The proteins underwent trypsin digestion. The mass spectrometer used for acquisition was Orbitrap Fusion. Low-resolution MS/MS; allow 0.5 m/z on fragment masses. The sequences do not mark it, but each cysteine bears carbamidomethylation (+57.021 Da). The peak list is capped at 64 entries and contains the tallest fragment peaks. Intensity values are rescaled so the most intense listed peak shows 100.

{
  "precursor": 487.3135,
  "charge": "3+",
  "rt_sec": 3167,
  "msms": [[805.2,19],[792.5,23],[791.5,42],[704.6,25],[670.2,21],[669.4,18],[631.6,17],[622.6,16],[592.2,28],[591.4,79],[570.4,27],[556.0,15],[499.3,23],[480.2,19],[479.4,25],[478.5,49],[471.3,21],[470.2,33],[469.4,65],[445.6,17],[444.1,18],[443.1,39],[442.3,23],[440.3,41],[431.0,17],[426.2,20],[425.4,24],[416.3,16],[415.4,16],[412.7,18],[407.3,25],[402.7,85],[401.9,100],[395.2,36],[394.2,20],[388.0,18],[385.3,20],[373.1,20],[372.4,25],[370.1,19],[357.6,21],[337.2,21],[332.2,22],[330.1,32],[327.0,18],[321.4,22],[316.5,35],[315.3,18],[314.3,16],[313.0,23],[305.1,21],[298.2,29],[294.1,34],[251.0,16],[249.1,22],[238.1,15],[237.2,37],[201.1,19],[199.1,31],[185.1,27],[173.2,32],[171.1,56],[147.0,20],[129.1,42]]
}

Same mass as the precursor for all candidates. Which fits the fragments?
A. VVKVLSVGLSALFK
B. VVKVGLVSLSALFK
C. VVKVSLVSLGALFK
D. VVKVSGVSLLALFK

Candidate D: VVKVSGVSLLALFK.

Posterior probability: 99%
Peak annotations:
- 591.4: y5
- 171.1: a2
- 478.5: y4
- 791.5: y7
- 129.1: y1-H2O
- 294.1: y2
- 199.1: b2
- 592.2: y5 iso1
- 570.4: b6
- 407.3: y3
- 704.6: y6
- 792.5: y7 iso1
- 147.0: y1
- 669.4: b7
- 631.6: y12^2